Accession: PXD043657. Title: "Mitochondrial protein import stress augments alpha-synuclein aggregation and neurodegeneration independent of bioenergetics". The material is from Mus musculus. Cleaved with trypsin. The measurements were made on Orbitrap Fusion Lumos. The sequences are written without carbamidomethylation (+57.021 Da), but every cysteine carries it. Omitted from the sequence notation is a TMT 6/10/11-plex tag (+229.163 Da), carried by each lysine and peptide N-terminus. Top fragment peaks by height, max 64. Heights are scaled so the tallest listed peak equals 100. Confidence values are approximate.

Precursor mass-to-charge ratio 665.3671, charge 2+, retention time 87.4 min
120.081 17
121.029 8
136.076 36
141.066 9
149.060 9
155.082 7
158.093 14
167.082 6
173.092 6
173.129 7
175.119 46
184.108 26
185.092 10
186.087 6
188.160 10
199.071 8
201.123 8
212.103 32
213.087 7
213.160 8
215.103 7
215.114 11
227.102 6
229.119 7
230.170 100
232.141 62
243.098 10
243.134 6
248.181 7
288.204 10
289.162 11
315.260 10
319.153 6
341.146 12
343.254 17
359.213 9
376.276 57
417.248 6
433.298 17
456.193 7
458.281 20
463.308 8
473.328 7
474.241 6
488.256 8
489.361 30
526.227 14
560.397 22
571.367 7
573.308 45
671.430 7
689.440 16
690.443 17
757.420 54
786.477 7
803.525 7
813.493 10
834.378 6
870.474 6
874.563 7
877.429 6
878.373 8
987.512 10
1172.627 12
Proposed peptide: LDDPSLLDGR
How sure: 99%
Other contenders: none in contention
Mods: only the fixed ones; Elemental formula: C54[13C]4H97N14[15N]O20; Precursor mass error: +4.3 ppm; Backbone bonds with an ion: 6 of 9; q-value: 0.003; Source protein: Patatin-like phospholipase domain-containing protein 7 (Pnpla7, A2AJ88); Location: 487-496; Observed mass: 1328.720 Da
Ion assignments:
y(1)-NH3	158.093
y(1)	175.119
y(2)-NH3	215.114
tag ion	230.170
y(2)	232.141
a(1)	315.260
b(1)	343.254
b(2)	458.281
b(3)	573.308
y(7)	757.420
b(6)	870.474